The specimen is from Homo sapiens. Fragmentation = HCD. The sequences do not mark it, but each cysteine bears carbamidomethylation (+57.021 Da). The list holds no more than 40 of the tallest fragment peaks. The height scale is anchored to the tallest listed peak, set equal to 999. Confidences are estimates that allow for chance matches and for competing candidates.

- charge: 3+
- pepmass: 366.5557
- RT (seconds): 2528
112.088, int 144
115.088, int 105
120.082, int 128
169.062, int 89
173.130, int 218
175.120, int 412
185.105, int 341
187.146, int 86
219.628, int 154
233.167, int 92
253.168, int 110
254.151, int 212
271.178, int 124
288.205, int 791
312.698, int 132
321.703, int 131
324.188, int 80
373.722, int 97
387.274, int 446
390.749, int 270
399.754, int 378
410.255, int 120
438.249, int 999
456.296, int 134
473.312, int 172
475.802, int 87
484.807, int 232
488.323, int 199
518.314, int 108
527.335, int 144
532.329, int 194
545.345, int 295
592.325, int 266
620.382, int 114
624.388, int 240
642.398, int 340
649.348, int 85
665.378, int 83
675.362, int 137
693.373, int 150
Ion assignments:
| m/z | ion |
|---|---|
| 175.120 | y1 |
| 288.205 | y2 |
| 387.274 | y3 |
| 488.323 | y4 |
| 545.345 | y5 |
| 642.398 | y6 |
| 321.703 | y6^2 |
| 399.754 | y7^2 |
| 456.296 | y8^2 |
| 484.807 | y9^2 |
| 271.178 | y2-17 |
| 527.335 | y5-18 |
| 624.388 | y6-18 |
| 312.698 | y6-18^2 |
| 390.749 | y7-18^2 |
| 475.802 | y9-18^2 |
| 169.062 | b2-18 |
| 438.249 | b4-18 |
| 219.628 | b4-18^2 |
| 592.325 | b6-18 |
| 693.373 | b7-18 |
| 112.088 | immonium R-17 |
Leading candidate: EGIRPGTVLR (99%)
PTMs: none; Chemical formula: C47H84N16O14; Precursor mass error: +9.1 ppm; Bond coverage: 9 of 9; From protein: Galectin-7 (LGALS7, P47929); Protein positions: 12-21; Species: Homo sapiens